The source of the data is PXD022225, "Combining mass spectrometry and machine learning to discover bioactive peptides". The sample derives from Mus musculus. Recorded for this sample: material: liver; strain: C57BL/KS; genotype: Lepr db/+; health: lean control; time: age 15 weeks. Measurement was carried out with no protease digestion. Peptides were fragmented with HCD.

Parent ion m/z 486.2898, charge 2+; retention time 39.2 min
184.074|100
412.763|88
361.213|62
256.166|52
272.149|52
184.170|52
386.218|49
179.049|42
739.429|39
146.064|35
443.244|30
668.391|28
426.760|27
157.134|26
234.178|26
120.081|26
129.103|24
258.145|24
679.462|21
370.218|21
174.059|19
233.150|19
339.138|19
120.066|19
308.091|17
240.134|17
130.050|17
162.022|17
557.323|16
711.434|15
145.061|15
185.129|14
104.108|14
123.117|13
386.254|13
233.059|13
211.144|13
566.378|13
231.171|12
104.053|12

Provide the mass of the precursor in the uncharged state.
Taking the proton mass 1.00728 off the m/z and then multiplying by 2 gives 970.565 Da.

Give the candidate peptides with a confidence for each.
(ac)-MLRPKALT (firm)

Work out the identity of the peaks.
immonium M = 104.053, y1 = 120.066, a1 = 146.064, b1 = 174.059, y2 = 233.150, y5-H2O^2 = 256.166, b6-H2O^2 = 361.213, b6^2 = 370.218, b7^2 = 426.760, b3 = 443.244, b5 = 668.391, a6 = 711.434, b6 = 739.429

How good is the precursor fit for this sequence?
Calculated m/z: 486.2890; error: +1.7 ppm.

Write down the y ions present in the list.
y1 and y2.

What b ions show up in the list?
b1, b3, b5, b6 and b7.